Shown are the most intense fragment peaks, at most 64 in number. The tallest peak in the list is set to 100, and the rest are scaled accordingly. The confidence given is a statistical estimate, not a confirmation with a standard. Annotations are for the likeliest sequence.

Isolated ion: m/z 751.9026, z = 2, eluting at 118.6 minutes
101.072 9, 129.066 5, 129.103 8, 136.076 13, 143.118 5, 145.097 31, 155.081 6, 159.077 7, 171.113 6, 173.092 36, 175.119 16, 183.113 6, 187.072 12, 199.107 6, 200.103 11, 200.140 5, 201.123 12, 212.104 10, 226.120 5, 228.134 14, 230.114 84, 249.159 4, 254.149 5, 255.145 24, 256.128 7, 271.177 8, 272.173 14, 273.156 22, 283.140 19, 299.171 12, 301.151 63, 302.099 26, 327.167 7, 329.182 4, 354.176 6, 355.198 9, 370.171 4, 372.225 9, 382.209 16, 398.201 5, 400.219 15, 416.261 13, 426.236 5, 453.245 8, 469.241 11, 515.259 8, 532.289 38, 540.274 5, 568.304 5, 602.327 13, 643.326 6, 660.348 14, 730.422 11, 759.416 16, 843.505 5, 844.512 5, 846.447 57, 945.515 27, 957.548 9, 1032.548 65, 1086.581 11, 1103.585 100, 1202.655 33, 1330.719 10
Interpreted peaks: 175.119 = y_1 +R; 272.173 = y_2 +P; 532.289 = y_4 +PY; 660.348 = y_5 +Q; 759.416 = y_6 +V; 846.447 = y_7 +S; 945.515 = y_8 +V; 1032.548 = y_9 +S; 1103.585 = y_10 +A; 1202.655 = y_11 +V; 1330.719 = y_13 +GA; 173.092 = b_2 +TA; 230.114 = b_3 +G; 301.151 = b_4 +A; 400.219 = b_5 +V; 255.145 = y_2-17; 515.259 = y_4-17; 643.326 = y_5-17; 155.081 = b_2-18; 212.104 = b_3-18; 283.140 = b_4-18; 382.209 = b_5-18; 453.245 = b_6-18; 540.274 = b_7-18; 145.097 = a_2; 273.156 = a_4; 372.225 = a_5; 129.066 = internal AG; 143.118 = internal AV-28; 159.077 = internal AS; 171.113 = internal AV; 200.103 = internal AGA; 200.140 = internal VQ-28; 226.120 = internal QP; 228.134 = internal VQ; 299.171 = internal AGAV; 329.182 = internal AVAS; 101.072 = immonium Q; 136.076 = immonium Y
Possible sequences:
- TAGAVASVSVQPYPR (prob. 0.99)
Modifications: none; Elemental formula: C66H107N19O21; Precursor error: +1.2 ppm; Matched intensity: 80%; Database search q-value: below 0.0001; Organism: Bordetella bronchiseptica; Order not shown by the fragments: T1-A2, P12-Y13

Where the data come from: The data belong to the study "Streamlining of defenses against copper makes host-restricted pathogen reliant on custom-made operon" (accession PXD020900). The sample material stems from Bordetella bronchiseptica. Recorded for this sample: material: cells; medium: Stainer-Scholte medium. Digestion protease: trypsin. The mass spectrometer used for acquisition was Q Exactive.